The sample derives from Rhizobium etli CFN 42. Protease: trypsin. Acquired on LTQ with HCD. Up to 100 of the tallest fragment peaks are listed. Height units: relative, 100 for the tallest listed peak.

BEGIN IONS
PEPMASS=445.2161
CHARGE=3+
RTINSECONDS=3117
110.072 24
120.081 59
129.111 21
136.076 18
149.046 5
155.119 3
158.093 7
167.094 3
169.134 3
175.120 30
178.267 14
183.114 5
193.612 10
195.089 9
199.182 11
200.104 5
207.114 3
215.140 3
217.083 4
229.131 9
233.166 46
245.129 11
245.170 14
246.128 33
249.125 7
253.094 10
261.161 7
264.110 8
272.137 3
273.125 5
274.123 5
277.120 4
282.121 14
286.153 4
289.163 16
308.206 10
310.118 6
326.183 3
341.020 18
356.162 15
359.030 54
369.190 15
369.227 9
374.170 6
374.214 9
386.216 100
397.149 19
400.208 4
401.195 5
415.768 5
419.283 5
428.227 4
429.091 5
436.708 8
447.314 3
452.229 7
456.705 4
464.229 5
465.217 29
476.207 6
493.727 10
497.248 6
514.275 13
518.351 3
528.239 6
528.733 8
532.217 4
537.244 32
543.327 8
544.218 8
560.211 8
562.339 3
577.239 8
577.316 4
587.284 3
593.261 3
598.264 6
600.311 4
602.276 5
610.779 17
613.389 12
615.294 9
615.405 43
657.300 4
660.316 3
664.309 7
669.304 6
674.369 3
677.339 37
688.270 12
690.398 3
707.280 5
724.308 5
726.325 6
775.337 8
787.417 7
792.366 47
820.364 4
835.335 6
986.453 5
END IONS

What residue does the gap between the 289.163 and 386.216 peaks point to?
The gap amounts to 97.053; the matching residue is proline (P) at residue mass 97.053.

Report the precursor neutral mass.
1332.626 Da; that is (m/z − 1.00728) times 3.

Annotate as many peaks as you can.
y1+ (175.120), y3+ (289.163), y4+ (386.216), y4++ (193.612), y5+ (514.275), y6+ (677.339), y7+ (792.366), y8++ (465.217), y9+ (986.453), y9++ (493.727), y10++ (537.244), y11++ (610.779), b2+ (261.161), b6+ (657.300), b7+ (820.364), y1-NH3+ (158.093), y3-NH3+ (272.137), y4-NH3+ (369.190), y5-NH3+ (497.248), y5-NH3++ (249.125), y6-NH3+ (660.316), y7-NH3+ (775.337), y8-NH3++ (456.705), y10-H2O++ (528.239), y10-NH3++ (528.733), a2+ (233.166), int(GH-CO) (167.094), int(GH) (195.089), int(HD) (253.094), int(SGH-H2O) (264.110), int(SGH) (282.121), int(GHD) (310.118), int(SGHD) (397.149), int(HDYQ) (544.218), imm. H (110.072), imm. F (120.081), imm. Y (136.076)

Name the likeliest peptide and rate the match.
LFSGHDYQPGGR - high, 99%

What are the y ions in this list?
y1, y3, y4, y5, y6, y7, y8, y9, y10 and y11.